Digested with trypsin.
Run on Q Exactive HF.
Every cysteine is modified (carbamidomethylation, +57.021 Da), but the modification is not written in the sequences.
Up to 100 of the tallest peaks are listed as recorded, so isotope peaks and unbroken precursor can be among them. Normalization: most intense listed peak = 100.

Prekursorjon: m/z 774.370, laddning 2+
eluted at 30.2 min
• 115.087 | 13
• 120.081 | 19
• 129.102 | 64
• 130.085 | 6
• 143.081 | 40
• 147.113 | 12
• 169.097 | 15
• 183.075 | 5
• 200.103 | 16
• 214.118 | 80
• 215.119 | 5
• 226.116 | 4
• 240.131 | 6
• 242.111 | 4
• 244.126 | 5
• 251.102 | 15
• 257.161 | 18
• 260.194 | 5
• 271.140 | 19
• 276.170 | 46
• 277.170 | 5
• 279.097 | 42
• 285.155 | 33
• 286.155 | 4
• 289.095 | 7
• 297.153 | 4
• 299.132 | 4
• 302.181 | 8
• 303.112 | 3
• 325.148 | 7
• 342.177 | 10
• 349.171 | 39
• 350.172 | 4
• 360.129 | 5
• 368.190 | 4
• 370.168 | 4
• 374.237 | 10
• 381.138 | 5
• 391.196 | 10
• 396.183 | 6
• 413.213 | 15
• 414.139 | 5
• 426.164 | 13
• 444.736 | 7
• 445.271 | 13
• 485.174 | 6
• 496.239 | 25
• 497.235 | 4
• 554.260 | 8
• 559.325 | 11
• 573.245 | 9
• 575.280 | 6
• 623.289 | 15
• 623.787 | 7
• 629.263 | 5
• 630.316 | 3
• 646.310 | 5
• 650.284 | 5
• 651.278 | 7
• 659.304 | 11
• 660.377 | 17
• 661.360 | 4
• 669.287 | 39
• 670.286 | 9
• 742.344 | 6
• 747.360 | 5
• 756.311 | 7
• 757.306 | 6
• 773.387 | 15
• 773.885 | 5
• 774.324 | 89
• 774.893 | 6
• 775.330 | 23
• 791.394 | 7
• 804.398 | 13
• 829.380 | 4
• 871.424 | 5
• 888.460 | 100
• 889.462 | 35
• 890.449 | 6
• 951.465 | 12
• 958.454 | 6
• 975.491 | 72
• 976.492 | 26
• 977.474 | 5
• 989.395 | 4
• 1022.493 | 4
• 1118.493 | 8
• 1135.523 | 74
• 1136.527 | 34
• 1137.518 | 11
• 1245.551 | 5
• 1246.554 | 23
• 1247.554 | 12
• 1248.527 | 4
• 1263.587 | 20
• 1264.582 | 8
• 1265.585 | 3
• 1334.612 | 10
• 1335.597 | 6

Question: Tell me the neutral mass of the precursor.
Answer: 1546.725 Da. Working: subtract the proton mass 1.00728 from the m/z, then multiply by 2.

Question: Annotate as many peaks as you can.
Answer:
147.113	y1
260.194	y2
374.237	y3
445.271	y4
559.325	y5
660.377	y6
791.394	y7
888.460	y8
444.736	y8++
975.491	y9
1135.523	y10
1263.587	y11
1334.612	y12
143.081	b2
214.118	b3
285.155	b4
413.213	b5
573.245	b6
129.102	y1-H2O
130.085	y1-NH3
871.424	y8-NH3
958.454	y9-NH3
1118.493	y10-NH3
1245.551	y11-H2O
1246.554	y11-NH3
623.289	y11-H2O++
659.304	y12-NH3++
396.183	b5-NH3
115.087	a2
257.161	a4
200.103	internal AQ
271.140	internal AAQ
289.095	internal QC
342.177	internal AAAQ
215.119	b3 iso1
286.155	b4 iso1
623.787	y11-H2O++ iso1
889.462	y8 iso1
976.492	y9 iso1
1136.527	y10 iso1
1247.554	y11-NH3 iso1
1264.582	y11 iso1
1265.585	y11 iso2

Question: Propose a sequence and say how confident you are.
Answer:
1) AAAAQCSPMTNANIK, 99%

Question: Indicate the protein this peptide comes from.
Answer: Cytochrome b-c1 complex subunit 2, mitochondrial (100124277, A0A7M6UFT2), residues 22 to 36.

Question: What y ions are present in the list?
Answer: y1, y2, y3, y4, y5, y6, y7, y8, y9, y10, y11 and y12.

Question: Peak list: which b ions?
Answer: b2, b3, b4, b5 and b6.

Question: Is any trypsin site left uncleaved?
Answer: No missed sites.